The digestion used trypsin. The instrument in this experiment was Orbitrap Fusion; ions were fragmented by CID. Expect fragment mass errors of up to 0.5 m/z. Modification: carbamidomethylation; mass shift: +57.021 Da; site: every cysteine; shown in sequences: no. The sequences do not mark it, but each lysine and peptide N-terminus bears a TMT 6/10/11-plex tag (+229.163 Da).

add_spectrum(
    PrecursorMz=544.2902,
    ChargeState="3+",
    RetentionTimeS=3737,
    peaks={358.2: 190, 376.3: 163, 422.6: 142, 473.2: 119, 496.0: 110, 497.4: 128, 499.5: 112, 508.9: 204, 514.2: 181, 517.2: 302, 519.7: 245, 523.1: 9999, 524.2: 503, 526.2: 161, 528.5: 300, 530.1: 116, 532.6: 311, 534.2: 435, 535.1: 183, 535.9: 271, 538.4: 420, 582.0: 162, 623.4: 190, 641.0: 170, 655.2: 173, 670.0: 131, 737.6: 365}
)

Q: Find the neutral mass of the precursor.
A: Taking the proton mass 1.00728 off the m/z and then multiplying by 3 gives 1629.849 Da.

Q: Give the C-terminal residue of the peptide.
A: Arginine (R).

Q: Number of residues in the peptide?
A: 11 residues in total.

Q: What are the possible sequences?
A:
1. RISEQFTAM[Oxidation]FR (98%)

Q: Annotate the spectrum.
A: 523.1 (y8^2+)

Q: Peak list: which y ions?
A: y8.

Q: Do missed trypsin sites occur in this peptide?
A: 1 missed, following R1.

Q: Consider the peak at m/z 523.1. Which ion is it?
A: m/z 523.1, ion y8^2+, the last 8 residues (EQFTAMFR), charge 2+.

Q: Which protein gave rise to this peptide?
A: Tubulin beta-3 chain (TUBB3, Q13509), residues 380 to 390; number of other genes with the same peptide: 5.